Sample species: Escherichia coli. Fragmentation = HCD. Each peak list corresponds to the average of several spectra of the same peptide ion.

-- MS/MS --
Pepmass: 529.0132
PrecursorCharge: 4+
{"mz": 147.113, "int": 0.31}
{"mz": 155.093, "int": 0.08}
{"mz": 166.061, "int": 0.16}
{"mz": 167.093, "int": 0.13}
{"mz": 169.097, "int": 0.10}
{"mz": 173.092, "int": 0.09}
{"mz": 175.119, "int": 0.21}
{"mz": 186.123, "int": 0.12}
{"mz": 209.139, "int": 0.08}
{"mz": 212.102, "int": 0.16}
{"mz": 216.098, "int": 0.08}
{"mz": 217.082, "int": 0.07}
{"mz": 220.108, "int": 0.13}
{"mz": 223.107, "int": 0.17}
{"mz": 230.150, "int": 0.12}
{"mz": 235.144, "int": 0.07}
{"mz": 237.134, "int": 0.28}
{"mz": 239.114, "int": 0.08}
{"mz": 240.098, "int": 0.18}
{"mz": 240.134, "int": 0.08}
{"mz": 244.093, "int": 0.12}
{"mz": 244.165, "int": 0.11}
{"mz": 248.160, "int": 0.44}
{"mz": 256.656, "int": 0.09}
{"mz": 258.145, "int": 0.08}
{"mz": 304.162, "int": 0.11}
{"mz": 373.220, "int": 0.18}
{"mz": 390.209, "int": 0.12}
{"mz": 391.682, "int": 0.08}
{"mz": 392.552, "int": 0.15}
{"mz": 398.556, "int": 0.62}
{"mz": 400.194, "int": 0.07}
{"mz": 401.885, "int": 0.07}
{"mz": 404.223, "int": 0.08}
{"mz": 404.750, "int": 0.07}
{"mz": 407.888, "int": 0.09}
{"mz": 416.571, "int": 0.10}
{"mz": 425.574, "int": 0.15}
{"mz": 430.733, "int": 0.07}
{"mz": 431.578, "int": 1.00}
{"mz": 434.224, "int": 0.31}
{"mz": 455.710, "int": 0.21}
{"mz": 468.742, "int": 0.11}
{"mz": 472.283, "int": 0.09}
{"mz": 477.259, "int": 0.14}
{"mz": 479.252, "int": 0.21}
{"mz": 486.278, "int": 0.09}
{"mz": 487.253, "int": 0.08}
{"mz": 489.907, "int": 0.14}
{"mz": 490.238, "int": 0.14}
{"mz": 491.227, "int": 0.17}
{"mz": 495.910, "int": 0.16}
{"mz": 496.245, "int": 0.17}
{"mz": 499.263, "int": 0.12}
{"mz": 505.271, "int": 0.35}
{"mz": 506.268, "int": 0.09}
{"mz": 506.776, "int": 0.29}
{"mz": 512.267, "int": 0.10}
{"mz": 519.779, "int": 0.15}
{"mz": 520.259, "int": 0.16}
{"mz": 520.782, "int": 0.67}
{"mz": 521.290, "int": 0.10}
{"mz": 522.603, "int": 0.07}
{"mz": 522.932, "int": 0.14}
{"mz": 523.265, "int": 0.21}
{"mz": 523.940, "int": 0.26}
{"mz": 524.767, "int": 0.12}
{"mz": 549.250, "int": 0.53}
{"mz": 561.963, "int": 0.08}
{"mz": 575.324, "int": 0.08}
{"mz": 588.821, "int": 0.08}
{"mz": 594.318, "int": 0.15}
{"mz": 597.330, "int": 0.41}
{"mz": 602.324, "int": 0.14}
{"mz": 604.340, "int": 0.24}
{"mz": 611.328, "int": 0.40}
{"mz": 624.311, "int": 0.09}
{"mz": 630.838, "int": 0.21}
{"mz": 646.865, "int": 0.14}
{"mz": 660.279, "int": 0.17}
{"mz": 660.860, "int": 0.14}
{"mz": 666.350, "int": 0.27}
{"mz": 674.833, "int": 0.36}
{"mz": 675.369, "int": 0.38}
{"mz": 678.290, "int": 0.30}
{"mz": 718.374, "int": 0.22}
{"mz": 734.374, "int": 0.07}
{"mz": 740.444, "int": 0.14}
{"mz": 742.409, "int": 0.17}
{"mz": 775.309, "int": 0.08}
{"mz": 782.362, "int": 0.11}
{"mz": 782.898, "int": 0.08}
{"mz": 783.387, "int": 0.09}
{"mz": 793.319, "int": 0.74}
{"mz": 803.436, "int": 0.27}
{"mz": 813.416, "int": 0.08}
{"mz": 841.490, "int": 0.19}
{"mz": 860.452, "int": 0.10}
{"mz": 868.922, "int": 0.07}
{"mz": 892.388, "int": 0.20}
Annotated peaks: {"147.113": "y1 +K", "248.160": "y2 +T", "434.224": "y4 +GE", "549.250": "y5 +N[Deamidated]", "678.290": "y6 +E", "793.319": "y7 +D", "892.388": "y8 +V", "256.656": "b4(2+)", "404.750": "b7(2+) +PAK", "486.278": "b8(2+) +Y", "611.328": "b10(2+) +SY", "407.888": "b10(3+)", "660.860": "b11(2+) +V", "718.374": "b12(2+) +D", "479.252": "b12(3+)", "782.898": "b13(2+) +E", "868.922": "b15(2+) +N[Deamidated]G", "230.150": "y2-18", "660.279": "y6-18", "775.309": "y7-18", "602.324": "b10-18(2+)", "783.387": "b13(2+) M+1"}
Best hit: RAQRPAKYSYVDEN[Deamidated]GETK
Confidence: 0.99
Could also be: n/a
Molecular formula: C90H141N27O32
Theoretical neutral mass: 2112.0236 Da
Protein: DNA-binding protein H-NS (hns, P0ACF8)
Position in protein: 90-107
Stretches of unproven order: R1-R4, P5-K7, S9-Y10